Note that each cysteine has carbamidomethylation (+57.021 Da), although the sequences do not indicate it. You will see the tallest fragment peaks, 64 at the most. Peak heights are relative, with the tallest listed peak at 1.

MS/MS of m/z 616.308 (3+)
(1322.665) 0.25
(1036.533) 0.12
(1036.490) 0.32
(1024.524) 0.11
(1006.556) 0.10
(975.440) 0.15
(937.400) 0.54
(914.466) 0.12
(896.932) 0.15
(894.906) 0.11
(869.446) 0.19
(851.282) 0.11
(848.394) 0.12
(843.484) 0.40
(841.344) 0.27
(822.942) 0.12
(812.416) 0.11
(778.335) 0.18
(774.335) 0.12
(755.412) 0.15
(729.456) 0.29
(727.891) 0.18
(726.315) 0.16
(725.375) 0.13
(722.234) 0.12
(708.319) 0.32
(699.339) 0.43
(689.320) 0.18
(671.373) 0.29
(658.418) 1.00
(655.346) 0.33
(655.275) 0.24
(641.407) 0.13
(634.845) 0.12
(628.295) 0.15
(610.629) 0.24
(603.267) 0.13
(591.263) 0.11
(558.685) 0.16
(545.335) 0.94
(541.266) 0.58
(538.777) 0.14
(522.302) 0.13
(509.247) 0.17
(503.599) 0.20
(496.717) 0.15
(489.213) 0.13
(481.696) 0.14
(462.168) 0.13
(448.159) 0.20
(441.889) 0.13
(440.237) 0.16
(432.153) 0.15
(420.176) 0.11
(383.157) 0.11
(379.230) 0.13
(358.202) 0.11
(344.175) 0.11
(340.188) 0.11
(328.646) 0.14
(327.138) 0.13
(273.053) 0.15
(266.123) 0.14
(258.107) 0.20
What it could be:
  LHEQM[Oxidation]ADYNALGITVR (highly likely, 90%)
Modifications: oxidation on M5
Chemical formula: C79H127N23O26S
Backbone bonds with an ion: 6 of 15
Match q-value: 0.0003
Taxon: Escherichia coli
Measured neutral mass: 1845.902 Da
Peak labels:
* 545.34 = y5
* 658.42 = y6
* 729.46 = y7
* 1006.56 = y9
* 655.28 = b5
* 726.32 = b6
* 841.34 = b7
* 358.20 = y3-NH3
* 610.63 = precursor-NH3^3

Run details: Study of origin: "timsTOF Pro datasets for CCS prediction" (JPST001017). Biological source: Escherichia coli. Conditions of this sample: run type: fraction series; extract: tryptic digest, SCX StageTip fractionation; fraction: SCX fraction 1. The digesting enzyme was trypsin. The instrument in this experiment was timsTOF Pro.